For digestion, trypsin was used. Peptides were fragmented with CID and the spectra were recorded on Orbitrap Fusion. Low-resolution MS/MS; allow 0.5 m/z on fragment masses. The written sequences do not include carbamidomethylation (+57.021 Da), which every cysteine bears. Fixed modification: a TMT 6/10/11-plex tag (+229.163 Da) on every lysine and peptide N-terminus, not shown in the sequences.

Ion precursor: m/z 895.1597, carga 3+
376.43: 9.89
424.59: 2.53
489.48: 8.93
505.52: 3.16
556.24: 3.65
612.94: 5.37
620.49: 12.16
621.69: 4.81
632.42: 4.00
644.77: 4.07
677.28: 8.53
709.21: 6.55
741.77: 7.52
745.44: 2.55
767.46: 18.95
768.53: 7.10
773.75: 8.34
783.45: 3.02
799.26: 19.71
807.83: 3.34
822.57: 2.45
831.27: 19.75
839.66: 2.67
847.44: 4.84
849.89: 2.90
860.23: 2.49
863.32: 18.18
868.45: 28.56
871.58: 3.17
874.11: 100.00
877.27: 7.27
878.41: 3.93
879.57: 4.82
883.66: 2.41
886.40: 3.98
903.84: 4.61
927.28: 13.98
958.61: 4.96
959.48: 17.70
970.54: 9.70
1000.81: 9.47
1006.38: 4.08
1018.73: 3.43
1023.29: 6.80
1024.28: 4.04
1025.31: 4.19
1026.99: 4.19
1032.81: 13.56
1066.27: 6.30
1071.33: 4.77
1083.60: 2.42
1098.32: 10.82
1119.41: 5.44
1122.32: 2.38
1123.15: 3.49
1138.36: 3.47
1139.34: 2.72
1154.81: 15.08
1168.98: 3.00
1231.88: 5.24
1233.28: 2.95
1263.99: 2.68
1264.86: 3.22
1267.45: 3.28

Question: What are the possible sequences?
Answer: M(+15.99)KIPETLEEDQQFMLK
Confidence: very strong, 99%

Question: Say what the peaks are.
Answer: y(1)+ 376.43 | y(2)+ 489.48 | y(3)+ 620.49 | y(4)+ 767.46 | b(8)++ 709.21 | b(9)++ 773.75 | b(10)++ 831.27 | b(12)++ 959.48 | b(13)++ 1032.81 | b(14)++ 1098.32 | y(4)+ 13C 768.53

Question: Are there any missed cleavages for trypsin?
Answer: Number missed: 1, directly after K2.

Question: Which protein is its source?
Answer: Translocation protein SEC63 homolog (SEC63, Q9UGP8), residues 312 to 327.